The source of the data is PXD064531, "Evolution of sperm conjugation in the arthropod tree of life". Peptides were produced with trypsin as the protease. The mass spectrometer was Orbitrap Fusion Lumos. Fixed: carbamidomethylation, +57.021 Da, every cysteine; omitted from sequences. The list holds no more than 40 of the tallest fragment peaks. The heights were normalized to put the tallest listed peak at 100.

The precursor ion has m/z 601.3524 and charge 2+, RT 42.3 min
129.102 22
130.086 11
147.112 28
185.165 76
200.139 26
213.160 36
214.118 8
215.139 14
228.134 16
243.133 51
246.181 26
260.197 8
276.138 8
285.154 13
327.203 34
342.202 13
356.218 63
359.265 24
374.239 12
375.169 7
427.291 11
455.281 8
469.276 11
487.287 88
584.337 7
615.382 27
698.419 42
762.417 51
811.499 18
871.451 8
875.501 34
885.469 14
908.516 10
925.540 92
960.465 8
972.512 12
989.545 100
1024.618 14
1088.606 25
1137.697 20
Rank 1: LVNIM[+15.9949]KPGSVK (0.99)
Calculated monoisotopic mass: 1200.6900 Da
Intensity explained: 74%
Bonds covered: 8 of 10
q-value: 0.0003
From protein: Transgelin (g.10536, A0A1B6FMU2)
Observed mass: 1200.690 Da
Residues whose order the peaks leave open: P7-S9
Explained peaks: 129.102 y1-H2O+; 130.086 y1-NH3+; 147.112 y1+; 185.165 a2+; 200.139 int NI-CO; 213.160 b2+; 214.118 int VN; 228.134 int NI; 246.181 y2+; 276.138 int M[+15.9949]K; 327.203 b3+; 375.169 int NIM[+15.9949]; 469.276 y5-H2O+; 487.287 y5+; 615.382 y6+; 698.419 y7-CH4SO+; 762.417 y7+; 811.499 y8-CH4SO+; 875.501 y8+; 925.540 y9-CH4SO+; 972.512 y9-NH3+; 989.545 y9+; 1024.618 y10-CH4SO+; 1088.606 y10+